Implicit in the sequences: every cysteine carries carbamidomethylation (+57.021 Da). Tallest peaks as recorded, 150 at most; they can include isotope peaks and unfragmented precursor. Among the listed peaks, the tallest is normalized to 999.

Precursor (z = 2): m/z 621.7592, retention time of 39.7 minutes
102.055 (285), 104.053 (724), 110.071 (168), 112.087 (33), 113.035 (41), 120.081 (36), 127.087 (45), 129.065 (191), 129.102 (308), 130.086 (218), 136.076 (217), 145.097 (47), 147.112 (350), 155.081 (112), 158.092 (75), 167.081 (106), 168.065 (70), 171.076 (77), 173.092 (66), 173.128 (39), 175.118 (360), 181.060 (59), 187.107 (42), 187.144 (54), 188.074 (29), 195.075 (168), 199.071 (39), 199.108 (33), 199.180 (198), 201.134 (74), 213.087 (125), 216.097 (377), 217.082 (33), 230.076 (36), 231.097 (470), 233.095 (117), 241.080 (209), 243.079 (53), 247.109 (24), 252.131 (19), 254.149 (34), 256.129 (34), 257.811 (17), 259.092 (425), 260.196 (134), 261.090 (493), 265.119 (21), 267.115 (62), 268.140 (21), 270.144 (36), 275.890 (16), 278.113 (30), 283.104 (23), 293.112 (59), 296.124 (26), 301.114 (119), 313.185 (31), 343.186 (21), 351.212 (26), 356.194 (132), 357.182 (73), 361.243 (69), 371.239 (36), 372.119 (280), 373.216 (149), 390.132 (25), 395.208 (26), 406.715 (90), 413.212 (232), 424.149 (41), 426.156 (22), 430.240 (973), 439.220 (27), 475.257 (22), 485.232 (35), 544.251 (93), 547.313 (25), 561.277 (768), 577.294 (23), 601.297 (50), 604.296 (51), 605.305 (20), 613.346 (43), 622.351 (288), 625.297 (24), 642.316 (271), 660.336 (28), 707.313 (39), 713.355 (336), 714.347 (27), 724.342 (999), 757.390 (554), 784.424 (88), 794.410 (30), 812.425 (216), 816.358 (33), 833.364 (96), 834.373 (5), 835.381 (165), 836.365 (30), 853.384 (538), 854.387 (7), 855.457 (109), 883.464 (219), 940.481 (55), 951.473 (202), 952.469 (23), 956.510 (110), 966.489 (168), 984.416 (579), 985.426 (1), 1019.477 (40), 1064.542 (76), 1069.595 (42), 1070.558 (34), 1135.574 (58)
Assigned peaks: y6 at 724.342 | y4 at 430.240 | y5 at 561.277 | imm(M) at 104.053 | y8 at 984.416 | y7 at 853.384 | int EM at 261.090 | a2 at 231.097 | b2 at 259.092 | y1 at 175.118 | a1 at 102.055 | b3-H2O at 372.119 | y4-NH3 at 413.212 | imm(Y) at 136.076 | b2-H2O at 241.080 | y7-H2O at 835.381 | y3 at 373.216 | y3-NH3 at 356.194 | int EM-CO at 233.095 | int GP at 155.081 | y5-NH3 at 544.251 | y1-NH3 at 158.092 | int EY at 293.112 | int EM-H2O at 243.079 | int GP-CO at 127.087 | int MEY at 424.149 | y6-NH3 at 707.313 | int GPT at 256.129 | imm(R-NH3) at 112.087 | int PT at 199.108 | y7-NH3 at 836.365 | b3 at 390.132 | int EY-CO at 265.119 | y7 isotope at 854.387 | y8 isotope at 985.426
Best hit: EEMEYMGPTR
Probability: 99%
Mods: none
Theoretical neutral mass: 1241.5057 Da
Precursor mass error: -1.5 ppm
Share of listed intensity explained: 55%
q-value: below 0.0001
Precursor neutral mass: 1241.504 Da
Probably mixed in: QRIEDAVATLK, 2+, precursor 622.35. Ions: y1 at 147.112 | y2 at 260.196 | y3 at 361.243 | b5 at 642.316 | b6 at 713.355 | b7 at 812.425 | b8 at 883.464

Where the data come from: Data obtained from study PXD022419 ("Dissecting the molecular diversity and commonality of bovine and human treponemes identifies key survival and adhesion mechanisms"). Recorded for this sample: material: cell pellet. Proteins were proteolysed with trypsin. The measurements were made on Q Exactive.